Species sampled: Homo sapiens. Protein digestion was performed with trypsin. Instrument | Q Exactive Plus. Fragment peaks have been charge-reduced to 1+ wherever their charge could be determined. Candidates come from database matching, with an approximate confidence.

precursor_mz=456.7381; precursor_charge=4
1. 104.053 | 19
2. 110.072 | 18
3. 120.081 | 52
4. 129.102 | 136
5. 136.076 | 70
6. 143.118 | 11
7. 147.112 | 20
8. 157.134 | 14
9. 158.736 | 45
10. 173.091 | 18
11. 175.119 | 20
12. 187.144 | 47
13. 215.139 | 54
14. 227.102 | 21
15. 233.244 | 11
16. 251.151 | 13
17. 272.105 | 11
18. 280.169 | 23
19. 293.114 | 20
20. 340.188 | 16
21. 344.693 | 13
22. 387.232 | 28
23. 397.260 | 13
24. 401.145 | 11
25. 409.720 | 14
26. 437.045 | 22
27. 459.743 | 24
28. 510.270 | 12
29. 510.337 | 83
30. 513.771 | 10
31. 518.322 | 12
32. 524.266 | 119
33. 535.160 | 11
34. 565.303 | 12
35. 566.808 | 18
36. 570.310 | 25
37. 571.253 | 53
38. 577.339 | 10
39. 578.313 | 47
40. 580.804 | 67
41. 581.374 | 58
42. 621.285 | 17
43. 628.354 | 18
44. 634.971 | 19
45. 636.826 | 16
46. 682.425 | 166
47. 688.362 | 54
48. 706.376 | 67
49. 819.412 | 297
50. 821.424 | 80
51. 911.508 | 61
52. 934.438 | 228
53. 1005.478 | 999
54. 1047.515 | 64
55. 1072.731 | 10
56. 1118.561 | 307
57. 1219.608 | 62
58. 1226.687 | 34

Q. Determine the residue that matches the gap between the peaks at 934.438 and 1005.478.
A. The residue mass of alanine (A) is 71.037, which matches the gap of 71.040.

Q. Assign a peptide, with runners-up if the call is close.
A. LKYEATIADMEDRLR, probability 99%

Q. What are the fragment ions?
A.
1005.478 → y8
1118.561 → y9
819.412 → y6
934.438 → y7
136.076 → immonium Y
706.376 → b6
1219.608 → y10
215.139 → TI internal
187.144 → TI-CO internal
280.169 → y4++
175.119 → y1
293.114 → YE internal
104.053 → immonium M
173.091 → AT internal
636.826 → y11-H2O++
344.693 → y5++

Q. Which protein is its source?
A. Myosin-14 (MYH14, Q7Z406), residues 1047 to 1061.

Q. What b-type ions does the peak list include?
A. b6.

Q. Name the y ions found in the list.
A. y1, y4, y5, y6, y7, y8, y9 and y10.